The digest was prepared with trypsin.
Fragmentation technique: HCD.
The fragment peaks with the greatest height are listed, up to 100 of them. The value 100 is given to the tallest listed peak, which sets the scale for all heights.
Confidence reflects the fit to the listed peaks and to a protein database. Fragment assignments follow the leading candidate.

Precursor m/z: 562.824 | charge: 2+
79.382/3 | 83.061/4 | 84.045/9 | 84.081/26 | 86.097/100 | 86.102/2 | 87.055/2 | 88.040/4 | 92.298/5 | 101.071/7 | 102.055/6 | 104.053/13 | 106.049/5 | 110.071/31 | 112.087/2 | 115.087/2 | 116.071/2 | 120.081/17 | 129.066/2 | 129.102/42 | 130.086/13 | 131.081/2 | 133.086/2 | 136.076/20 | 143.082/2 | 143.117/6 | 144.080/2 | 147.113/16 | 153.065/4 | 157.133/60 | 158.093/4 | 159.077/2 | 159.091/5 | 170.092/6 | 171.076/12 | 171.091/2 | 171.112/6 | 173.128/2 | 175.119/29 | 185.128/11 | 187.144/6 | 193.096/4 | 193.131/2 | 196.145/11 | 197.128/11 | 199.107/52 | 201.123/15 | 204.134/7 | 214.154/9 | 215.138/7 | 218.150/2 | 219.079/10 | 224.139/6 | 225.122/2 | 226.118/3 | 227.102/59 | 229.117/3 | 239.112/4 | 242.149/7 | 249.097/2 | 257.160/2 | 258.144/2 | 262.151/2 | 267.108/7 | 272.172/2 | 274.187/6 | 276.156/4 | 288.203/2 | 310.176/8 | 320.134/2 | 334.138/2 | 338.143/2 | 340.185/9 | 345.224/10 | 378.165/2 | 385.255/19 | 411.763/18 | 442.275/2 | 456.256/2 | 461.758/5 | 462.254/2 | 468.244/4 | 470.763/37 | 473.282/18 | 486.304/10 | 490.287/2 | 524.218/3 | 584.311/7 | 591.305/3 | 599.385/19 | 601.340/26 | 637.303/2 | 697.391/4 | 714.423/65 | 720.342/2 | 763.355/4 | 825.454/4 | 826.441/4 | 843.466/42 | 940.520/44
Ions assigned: 175.119: y1, 274.187: y2, 345.224: y3, 473.282: y4, 601.340: y5, 714.423: y6, 843.466: y7, 940.520: y8, 470.763: y8(2+), 185.128: b2, 158.093: y1-NH3, 257.160: y2-NH3, 456.256: y4-NH3, 584.311: y5-NH3, 697.391: y6-NH3, 825.454: y7-H2O, 826.441: y7-NH3, 461.758: y8-H2O(2+), 462.254: y8-NH3(2+), 157.133: a2, 143.117: int AV-CO, 171.112: int AV, 199.107: int PE-CO, 214.154: int LQ-CO, 227.102: int PE, 242.149: int LQ, 340.185: int IPE, 468.244: int PELQ, 84.045: imm E-H2O, 86.097: imm L/I, 101.071: imm Q, 102.055: imm E, 112.087: imm R-NH3
Possible sequences:
1. AIPELQQAVR (prob. 0.99)
Chemical formula: C49H85N15O15
Matched intensity: 59%
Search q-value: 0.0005
Precursor neutral mass: 1123.633 Da
Order not fixed by the main ion series: A1-I2